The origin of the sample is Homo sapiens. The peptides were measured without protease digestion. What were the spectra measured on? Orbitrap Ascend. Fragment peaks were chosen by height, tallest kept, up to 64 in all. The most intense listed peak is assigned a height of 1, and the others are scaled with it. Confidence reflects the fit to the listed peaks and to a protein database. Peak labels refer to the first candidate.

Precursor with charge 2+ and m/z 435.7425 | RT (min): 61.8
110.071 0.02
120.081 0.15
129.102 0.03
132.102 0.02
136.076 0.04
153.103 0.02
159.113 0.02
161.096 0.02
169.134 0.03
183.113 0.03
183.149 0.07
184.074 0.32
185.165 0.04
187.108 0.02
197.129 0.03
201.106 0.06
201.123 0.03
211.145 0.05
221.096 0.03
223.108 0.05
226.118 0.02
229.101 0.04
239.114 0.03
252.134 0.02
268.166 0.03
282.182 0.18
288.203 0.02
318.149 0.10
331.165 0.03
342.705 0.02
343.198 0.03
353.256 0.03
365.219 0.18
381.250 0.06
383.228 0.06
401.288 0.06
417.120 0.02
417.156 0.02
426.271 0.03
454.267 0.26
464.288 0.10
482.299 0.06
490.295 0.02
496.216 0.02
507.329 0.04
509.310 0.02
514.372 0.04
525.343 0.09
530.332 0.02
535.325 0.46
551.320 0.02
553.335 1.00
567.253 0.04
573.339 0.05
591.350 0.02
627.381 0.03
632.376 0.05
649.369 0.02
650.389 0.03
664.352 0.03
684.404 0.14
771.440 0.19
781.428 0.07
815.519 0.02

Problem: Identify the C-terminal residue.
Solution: A = alanine.

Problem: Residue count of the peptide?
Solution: Length: 9 residues.

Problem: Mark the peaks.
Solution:
m/z 169.134: a2
m/z 183.149: int(PL-CO)
m/z 197.129: b2
m/z 201.106: int(PM-CO)
m/z 211.145: int(PL)
m/z 221.096: y2
m/z 229.101: int(PM)
m/z 282.182: int(PLA)
m/z 318.149: y3
m/z 353.256: a4
m/z 381.250: b4
m/z 383.228: int(PLAT)
m/z 454.267: int(PLATA)
m/z 464.288: b5-H2O
m/z 482.299: b5
m/z 525.343: a6
m/z 535.325: b6-H2O
m/z 551.320: int(PLATAP)
m/z 553.335: b6
m/z 632.376: b7-H2O
m/z 650.389: b7
m/z 781.428: b8

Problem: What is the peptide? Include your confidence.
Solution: VPLATAPMA [0.98]

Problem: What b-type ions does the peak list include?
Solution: b2, b4, b5, b6, b7 and b8.

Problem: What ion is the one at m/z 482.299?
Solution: m/z 482.299 is due to b5, that is, the first 5 residues (VPLAT), charge 1+.